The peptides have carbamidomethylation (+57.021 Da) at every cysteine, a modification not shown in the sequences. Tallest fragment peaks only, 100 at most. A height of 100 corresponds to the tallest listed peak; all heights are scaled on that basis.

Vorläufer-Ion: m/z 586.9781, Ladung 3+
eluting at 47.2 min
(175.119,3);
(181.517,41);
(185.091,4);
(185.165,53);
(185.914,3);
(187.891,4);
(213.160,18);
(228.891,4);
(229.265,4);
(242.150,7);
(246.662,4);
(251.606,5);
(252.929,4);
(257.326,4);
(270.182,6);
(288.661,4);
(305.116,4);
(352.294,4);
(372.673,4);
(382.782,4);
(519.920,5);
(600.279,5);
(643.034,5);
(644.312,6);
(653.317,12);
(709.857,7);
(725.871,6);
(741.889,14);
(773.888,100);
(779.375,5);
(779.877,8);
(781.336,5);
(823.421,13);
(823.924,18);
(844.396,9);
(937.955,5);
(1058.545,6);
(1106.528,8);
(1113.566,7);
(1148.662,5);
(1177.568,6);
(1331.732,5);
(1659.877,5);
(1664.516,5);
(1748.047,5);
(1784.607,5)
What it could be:
1) LVGAIQAYVHEVM(+15.99)GQK 0.99
Modified residues: oxidation on M13
Molecular formula: C78H127N21O23S
Error: -0.6 ppm
Intensity explained: 61%
Bond coverage: 8 of 15
Organism: Chlamydomonas reinhardtii
Peak identities:
773.888  y14++
185.165  a2+
823.924  y15++ 13C
213.160  b2+
741.889  y14-CH4SO++
823.421  y15++
653.317  y11++
844.396  y7+
1106.528  y9+
242.150  int. IQ
1113.566  y10-CH4SO+
709.857  y12++
270.182  b3+
1177.568  y10+
644.312  y11-H2O++

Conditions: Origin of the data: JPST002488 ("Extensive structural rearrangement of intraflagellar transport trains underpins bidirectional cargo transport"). Sample organism: Chlamydomonas reinhardtii. The digestion used trypsin. These spectra were measured on Orbitrap Eclipse.